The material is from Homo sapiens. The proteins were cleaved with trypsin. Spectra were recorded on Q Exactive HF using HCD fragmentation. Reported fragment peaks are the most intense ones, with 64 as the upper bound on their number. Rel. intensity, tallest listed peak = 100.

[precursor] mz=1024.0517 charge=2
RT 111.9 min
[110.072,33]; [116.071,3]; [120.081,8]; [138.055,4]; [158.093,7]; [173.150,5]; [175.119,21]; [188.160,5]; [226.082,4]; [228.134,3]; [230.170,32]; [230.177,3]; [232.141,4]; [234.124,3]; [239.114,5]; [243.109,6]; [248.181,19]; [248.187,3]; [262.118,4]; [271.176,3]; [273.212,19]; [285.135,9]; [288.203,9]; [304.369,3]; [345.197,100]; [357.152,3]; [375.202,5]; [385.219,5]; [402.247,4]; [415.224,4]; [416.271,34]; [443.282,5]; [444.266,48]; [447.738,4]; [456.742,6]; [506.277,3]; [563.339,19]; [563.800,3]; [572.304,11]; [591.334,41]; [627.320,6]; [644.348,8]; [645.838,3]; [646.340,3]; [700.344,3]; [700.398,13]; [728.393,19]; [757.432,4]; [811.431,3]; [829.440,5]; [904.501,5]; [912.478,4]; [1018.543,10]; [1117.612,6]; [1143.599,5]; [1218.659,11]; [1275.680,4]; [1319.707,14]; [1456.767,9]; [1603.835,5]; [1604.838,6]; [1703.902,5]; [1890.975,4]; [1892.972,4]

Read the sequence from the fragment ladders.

The uncharged mass of the precursor at m/z 1024.0517 (2+) is 2046.089 Da.

y series, reading in from the C-terminus, initial value water plus a proton (19.018):
y1 175.119: +156.101 = R
y2 288.203: +113.084 = L/I
y3 402.247: +114.044 = N
y5 644.348: +242.101 = maybe N + Q; order not shown
y6 757.432: +113.084 = L/I
y7 904.501: +147.069 = F
y8 1018.543: +114.042 = N
y9 1117.612: +99.069 = V
y10 1218.659: +101.047 = T
y11 1319.707: +101.048 = T
y12 1456.767: +137.060 = H
y13 1603.835: +147.068 = F
Taking the last y ion from MH+ leaves 443.26 = maybe D + V, after taking off the terminal +229.16; order not shown

b ladder, read from the N-terminal end, beginning with a proton (1.007):
b1 345.197: +344.190 = D with the terminal +229.16
b2 444.266: +99.069 = V
b3 591.334: +147.068 = F
b4 728.393: +137.059 = H
b5 829.440: +101.047 = T
b? 1143.599: +314.159 = an unresolved gap

These steps get as far as (tmt)-DVFHTTVNFL[gap 242.101]NLR, leaving the gaps open. Any L could be I.

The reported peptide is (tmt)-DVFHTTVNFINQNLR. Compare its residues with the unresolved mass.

242.101 Da is NQ, whose residues add up to 242.102.
Peptide mass: 2046.085 Da (calculated).

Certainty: 99%
Ion assignments: 175.119 y1 | 288.203 y2 | 402.247 y3 | 644.348 y5 | 757.432 y6 | 904.501 y7 | 1018.543 y8 | 1117.612 y9 | 1218.659 y10 | 1319.707 y11 | 1456.767 y12 | 1603.835 y13 | 345.197 b1 | 444.266 b2 | 591.334 b3 | 728.393 b4 | 829.440 b5 | 1143.599 b8 | 572.304 b8²⁺ | 645.838 b9²⁺ | 158.093 y1-NH3 | 271.176 y2-NH3 | 385.219 y3-NH3 | 627.320 y5-NH3 | 811.431 b5-H2O | 912.478 b6-H2O | 506.277 b7-H2O²⁺ | 416.271 a2 | 563.339 a3 | 700.398 a4 | 228.134 int(IN) | 234.124 int(NF-CO) | 239.114 int(HT) | 243.109 int(NQ) | 262.118 int(NF) | 285.135 int(FH) | 357.152 int(NQN) | 375.202 int(NFI) | 110.072 imm. H | 120.081 imm. F | 230.170 tag ion | 646.340 b9²⁺ isotope | 1604.838 y13 isotope